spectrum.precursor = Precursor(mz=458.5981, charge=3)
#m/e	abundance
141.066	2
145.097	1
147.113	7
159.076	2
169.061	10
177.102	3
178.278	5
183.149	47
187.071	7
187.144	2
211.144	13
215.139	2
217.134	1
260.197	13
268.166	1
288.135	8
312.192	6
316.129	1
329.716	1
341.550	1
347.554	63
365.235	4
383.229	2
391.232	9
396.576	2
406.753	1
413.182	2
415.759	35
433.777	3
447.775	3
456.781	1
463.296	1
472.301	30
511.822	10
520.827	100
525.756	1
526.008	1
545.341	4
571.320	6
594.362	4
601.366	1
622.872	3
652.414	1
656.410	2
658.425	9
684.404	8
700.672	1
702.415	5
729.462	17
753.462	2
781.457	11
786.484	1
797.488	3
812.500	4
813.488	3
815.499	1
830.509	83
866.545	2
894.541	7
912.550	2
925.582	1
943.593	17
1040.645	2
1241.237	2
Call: EGFPITALREIK
Match probability: 50%
Next best: EGFPITAIREIK (50%)
Explained peaks (first sequence):
y1: 147.113
a2: 159.076
b2-H2O: 169.061
int. PI-CO: 183.149
b2: 187.071
int. IT-CO: 187.144
int. PI: 211.144
int. IT: 215.139
y2: 260.197
int. PIT: 312.192
b3-H2O: 316.129
y5 2+: 329.716
y9 3+: 347.554
y6 2+: 365.235
int. PITA: 383.229
y10 3+: 396.576
y7-H2O 2+: 406.753
b4-H2O: 413.182
y7 2+: 415.759
y8-H2O 2+: 463.296
y8 2+: 472.301
y9-H2O 2+: 511.822
y9 2+: 520.827
y4: 545.341
y10 2+: 594.362
y11 2+: 622.872
int. PITALR: 652.414
y5: 658.425
y6: 729.462
y7-H2O: 812.500
y7-NH3: 813.488
y7: 830.509
y8-H2O: 925.582
y8: 943.593
y9: 1040.645

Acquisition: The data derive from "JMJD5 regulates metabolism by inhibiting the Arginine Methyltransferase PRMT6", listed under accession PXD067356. Organisms in this study: Homo sapiens and Mus musculus. The sample: genotype: JMJD5 wild type. Peptides were generated by digestion with trypsin. MS/MS on Orbitrap Fusion Lumos, fragmentation by HCD.